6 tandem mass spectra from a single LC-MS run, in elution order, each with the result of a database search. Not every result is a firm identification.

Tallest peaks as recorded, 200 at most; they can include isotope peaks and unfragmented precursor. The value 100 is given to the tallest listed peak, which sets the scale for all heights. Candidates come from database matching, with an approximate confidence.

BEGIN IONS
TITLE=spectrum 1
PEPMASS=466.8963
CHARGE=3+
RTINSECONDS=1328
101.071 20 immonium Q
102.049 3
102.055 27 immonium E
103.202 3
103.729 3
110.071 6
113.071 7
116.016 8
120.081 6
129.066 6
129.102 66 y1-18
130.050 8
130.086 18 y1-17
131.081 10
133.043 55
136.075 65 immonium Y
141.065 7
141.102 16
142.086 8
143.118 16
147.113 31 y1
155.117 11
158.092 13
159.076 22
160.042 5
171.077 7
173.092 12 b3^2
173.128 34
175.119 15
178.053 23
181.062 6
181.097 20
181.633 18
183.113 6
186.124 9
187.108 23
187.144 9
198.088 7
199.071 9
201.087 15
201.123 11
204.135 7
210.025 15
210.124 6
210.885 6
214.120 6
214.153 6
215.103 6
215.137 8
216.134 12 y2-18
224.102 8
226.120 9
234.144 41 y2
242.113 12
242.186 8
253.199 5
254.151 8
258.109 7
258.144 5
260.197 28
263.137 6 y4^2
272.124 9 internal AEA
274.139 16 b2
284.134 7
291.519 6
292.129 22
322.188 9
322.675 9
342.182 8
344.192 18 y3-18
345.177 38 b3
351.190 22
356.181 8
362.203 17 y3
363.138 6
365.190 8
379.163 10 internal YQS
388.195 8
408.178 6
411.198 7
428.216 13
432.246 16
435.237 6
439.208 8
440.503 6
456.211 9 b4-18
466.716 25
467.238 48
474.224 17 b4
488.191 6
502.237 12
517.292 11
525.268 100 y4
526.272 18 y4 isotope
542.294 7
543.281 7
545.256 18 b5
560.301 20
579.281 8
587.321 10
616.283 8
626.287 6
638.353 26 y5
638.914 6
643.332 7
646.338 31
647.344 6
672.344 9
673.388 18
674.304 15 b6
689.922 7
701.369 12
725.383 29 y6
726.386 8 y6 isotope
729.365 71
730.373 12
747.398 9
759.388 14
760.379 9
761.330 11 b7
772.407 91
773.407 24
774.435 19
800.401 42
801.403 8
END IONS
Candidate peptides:
* SK(+58.01)AEAESLYQSK, leaning

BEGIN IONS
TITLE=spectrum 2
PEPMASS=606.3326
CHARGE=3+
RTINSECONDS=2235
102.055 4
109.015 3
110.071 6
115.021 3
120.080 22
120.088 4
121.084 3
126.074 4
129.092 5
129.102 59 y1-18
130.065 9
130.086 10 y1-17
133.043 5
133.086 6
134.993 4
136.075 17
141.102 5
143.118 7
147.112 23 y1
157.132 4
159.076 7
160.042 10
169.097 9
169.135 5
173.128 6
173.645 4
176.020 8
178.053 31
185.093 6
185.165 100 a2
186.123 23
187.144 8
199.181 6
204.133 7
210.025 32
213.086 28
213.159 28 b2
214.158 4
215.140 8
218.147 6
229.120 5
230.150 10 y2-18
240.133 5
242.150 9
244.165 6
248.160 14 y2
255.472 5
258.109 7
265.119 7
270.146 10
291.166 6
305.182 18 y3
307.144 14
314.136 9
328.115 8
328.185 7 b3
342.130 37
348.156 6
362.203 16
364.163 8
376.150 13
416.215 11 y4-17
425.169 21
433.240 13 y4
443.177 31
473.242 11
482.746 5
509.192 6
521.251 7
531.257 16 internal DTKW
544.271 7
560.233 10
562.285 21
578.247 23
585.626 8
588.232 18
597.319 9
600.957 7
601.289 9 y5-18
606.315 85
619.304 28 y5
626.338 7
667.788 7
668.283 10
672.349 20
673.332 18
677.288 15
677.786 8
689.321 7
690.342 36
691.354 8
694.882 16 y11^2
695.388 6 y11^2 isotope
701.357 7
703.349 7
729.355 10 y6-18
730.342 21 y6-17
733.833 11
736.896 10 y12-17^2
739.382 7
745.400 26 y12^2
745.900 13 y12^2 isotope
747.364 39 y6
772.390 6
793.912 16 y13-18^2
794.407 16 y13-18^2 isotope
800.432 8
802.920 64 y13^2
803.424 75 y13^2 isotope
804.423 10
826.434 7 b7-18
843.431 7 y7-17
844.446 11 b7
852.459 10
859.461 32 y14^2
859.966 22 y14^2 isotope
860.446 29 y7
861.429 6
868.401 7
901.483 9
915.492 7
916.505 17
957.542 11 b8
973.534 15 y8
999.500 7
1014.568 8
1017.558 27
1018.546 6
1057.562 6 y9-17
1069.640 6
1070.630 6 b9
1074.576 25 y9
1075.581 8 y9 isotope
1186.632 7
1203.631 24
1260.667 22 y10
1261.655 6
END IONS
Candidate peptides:
* VLDTKWTLLQE(+57.02)QGTK, leaning

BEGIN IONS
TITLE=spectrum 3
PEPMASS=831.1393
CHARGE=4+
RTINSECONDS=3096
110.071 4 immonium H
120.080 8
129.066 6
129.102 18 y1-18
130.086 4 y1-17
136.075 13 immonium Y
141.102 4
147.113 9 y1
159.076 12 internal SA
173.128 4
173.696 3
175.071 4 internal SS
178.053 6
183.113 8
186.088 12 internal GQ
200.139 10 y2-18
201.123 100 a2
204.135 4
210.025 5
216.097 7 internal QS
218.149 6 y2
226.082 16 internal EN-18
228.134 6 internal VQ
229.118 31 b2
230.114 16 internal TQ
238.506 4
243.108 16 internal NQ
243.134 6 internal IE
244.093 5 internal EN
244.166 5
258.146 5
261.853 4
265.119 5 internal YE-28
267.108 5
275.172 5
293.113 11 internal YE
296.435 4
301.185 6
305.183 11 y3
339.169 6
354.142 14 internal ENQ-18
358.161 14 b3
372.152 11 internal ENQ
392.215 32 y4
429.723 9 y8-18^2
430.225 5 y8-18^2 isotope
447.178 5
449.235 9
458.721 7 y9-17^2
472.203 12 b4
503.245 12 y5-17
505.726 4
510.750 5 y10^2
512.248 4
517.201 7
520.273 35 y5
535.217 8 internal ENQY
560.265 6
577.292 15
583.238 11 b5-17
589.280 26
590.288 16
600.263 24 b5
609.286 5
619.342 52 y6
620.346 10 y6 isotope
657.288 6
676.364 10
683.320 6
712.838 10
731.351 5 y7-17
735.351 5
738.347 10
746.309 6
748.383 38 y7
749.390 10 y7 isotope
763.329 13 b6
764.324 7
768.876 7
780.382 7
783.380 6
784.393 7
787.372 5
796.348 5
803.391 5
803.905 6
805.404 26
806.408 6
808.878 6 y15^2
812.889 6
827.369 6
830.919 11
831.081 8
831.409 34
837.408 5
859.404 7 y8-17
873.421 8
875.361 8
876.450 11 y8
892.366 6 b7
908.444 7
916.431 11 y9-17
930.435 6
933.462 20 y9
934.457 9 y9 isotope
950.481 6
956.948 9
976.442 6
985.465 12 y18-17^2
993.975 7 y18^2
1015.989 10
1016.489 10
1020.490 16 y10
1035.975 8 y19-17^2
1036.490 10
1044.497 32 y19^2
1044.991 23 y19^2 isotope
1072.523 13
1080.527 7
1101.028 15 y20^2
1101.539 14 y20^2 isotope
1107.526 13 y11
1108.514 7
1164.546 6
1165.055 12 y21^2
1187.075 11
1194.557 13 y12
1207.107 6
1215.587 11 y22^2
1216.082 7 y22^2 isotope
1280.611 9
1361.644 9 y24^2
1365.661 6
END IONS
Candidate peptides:
* DIENQYETQITQIEH(+57.02)EVSSSGQEVQSSAK, tentative
* DIENQYETQITQIEHE(+57.02)VSSSGQEVQSSAK, doubtful
* DIENQYETQITQIE(+57.02)HEVSSSGQEVQSSAK, doubtful
The peaks do not settle the modification site.

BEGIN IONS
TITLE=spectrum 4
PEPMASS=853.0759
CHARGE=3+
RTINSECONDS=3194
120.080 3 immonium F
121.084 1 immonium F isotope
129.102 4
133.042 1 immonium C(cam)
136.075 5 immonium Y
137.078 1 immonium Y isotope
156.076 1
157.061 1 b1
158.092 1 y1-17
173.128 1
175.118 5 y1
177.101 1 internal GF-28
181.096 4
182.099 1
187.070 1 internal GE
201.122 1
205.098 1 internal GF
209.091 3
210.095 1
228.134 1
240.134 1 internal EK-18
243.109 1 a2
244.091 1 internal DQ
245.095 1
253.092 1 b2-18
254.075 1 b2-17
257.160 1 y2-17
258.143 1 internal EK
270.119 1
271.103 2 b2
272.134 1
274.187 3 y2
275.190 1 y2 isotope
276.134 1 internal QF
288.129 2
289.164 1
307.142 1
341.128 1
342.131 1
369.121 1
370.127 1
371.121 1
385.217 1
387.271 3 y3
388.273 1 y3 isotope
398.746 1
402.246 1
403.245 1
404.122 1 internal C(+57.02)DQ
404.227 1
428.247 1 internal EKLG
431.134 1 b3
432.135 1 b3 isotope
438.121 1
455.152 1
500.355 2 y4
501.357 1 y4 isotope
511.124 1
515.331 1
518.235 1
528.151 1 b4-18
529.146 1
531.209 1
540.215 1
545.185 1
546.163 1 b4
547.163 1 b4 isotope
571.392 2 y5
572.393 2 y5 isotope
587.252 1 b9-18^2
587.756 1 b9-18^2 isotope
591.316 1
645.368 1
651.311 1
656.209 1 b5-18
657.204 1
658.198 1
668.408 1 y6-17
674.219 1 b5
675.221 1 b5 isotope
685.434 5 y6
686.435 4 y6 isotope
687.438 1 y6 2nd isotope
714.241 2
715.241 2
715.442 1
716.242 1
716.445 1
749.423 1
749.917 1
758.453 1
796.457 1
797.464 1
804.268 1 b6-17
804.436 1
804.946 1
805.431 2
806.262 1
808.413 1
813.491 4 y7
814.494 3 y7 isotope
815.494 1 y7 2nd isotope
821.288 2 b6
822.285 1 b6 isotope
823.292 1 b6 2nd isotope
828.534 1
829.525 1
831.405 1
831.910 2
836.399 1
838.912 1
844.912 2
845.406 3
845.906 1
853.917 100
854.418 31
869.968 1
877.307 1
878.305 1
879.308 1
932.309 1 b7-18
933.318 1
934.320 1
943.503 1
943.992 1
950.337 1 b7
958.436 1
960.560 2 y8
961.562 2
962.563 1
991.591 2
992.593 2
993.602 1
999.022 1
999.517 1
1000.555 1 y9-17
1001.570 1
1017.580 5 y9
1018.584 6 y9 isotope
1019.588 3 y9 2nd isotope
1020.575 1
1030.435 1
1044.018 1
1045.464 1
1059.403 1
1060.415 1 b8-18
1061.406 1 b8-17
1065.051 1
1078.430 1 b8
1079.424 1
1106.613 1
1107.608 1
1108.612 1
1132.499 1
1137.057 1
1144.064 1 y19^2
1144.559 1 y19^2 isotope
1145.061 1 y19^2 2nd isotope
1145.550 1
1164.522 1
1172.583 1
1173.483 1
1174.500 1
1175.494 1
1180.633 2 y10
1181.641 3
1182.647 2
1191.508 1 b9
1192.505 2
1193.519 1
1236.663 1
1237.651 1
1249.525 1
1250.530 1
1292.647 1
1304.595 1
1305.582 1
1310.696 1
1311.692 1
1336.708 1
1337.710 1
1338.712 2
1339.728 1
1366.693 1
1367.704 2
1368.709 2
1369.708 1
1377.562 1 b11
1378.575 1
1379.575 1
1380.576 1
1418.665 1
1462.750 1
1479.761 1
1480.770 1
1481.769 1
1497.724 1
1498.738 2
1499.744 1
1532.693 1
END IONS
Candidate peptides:
* (+27.99)-QNC(+57.02)DQFEKLGEYGFQNALIVR, leaning

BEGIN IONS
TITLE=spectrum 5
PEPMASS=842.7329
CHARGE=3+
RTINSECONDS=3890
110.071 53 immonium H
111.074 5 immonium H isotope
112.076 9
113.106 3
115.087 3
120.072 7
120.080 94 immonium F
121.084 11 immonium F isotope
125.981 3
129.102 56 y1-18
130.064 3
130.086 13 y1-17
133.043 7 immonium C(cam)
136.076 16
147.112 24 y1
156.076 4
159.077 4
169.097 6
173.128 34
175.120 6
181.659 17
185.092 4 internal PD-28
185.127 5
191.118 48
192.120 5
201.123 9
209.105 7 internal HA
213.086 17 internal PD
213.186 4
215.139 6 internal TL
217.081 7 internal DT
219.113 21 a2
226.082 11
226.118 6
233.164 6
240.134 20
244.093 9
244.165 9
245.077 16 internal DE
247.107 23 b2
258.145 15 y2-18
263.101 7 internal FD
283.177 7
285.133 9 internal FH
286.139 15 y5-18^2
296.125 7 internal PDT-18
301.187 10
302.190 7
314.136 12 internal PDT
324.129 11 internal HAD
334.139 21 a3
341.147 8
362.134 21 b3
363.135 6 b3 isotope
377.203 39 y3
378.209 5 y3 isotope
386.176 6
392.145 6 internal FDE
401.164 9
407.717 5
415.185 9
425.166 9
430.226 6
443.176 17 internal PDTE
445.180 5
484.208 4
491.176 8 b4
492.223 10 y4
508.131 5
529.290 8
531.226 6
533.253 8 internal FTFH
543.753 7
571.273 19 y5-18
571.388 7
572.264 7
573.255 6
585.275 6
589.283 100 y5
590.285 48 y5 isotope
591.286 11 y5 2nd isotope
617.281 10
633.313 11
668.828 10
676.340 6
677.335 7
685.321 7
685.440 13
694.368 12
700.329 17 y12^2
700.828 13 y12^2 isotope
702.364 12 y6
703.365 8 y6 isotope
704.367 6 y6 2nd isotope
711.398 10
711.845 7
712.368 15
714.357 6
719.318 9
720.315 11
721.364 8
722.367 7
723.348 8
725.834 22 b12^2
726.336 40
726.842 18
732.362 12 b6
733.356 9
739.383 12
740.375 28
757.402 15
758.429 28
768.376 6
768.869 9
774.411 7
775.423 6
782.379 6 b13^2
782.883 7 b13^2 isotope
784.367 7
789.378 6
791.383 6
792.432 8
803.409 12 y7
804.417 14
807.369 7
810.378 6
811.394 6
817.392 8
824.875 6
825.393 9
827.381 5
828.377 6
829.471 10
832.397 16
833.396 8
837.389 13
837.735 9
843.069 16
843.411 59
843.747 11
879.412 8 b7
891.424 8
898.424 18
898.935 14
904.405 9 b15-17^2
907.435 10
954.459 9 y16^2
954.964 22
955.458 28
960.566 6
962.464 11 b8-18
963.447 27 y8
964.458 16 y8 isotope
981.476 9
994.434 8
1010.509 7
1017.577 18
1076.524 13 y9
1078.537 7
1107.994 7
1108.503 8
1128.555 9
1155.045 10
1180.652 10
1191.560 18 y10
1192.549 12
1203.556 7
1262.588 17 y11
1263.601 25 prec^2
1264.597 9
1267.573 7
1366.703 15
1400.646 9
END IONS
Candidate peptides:
* (+27.99)-AFDEKLFTFHADIC(+57.02)TLPDTEK, fairly confident
Modified residues: formylation on the N-terminus and carbamidomethylation on C14 | Precursor mass error: -0.6 ppm | Explained intensity: 46% | Protein match: Albumin (ALB, P02769) | Location: 524-544 | Taxon: Bos taurus

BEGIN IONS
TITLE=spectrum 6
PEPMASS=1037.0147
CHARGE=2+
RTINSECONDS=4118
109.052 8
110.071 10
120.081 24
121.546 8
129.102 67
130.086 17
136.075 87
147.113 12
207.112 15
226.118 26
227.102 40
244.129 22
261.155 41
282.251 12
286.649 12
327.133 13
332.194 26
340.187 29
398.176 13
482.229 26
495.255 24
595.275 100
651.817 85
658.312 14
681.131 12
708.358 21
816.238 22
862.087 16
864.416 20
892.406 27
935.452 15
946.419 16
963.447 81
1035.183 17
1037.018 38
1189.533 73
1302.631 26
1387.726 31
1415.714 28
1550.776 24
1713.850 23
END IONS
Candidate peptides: unknown

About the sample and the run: Origin (species): Mus musculus. The sample: material: keratinocytes; genotype: Cre-inducible TurboID-MAP3K1 transgenic. Peptides were generated by digestion with trypsin. Fragmentation: HCD; instrument: Orbitrap Eclipse.